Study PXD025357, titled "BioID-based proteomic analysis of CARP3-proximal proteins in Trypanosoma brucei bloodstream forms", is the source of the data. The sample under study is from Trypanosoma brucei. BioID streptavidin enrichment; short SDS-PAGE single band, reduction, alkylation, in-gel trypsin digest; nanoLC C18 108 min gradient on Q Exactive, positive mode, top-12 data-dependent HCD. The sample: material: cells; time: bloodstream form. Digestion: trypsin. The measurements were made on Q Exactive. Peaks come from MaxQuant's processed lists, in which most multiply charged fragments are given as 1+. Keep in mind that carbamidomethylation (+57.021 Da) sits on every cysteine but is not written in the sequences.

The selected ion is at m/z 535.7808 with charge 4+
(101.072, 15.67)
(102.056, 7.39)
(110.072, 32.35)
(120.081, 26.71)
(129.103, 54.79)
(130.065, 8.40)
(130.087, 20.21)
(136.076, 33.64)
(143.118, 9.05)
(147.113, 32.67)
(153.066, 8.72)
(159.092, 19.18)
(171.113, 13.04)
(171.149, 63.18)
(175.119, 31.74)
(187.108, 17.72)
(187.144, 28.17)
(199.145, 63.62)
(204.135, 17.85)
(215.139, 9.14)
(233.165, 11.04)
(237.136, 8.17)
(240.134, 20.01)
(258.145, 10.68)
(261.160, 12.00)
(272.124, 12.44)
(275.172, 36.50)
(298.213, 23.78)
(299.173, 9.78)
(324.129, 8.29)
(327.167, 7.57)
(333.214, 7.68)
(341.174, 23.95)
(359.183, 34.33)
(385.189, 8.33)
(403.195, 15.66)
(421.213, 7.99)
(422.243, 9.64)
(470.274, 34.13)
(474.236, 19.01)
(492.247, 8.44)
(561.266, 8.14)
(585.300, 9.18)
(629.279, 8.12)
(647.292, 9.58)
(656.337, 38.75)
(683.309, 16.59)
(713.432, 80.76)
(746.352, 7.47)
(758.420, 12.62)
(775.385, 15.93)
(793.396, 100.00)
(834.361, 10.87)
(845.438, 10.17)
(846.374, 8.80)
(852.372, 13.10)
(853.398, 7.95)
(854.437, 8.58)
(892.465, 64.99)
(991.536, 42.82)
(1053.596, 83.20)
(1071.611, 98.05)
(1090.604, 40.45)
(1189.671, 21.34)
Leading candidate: EKYASTGDVVVVVHADHSVK (prob. 99%)
Elemental formula: C94H150N26O31; Monoisotopic mass: 2139.0960 Da; Precursor mass error: -0.9 ppm; Backbone bonds with an ion: 14 of 19
What each peak is: a1 102.056, Imm-H 110.072, y1-H2O 129.103, y1-NH3 130.087, Imm-Y 136.076, y1 147.113, b2-H2O 240.134, b2 258.145, int(GDV) 272.124, int(VVV) 298.213, int(HAD) 324.129, y3 333.214, b3-H2O 403.195, b3 421.213, y4 470.274, b4-H2O 474.236, b4 492.247, b5-H2O 561.266, y5 585.300, y6 656.337, y7-H2O 775.385, y7 793.396, b8-H2O 834.361, b8 852.372, y8 892.465, y9 991.536, y10 1090.604, y11 1189.671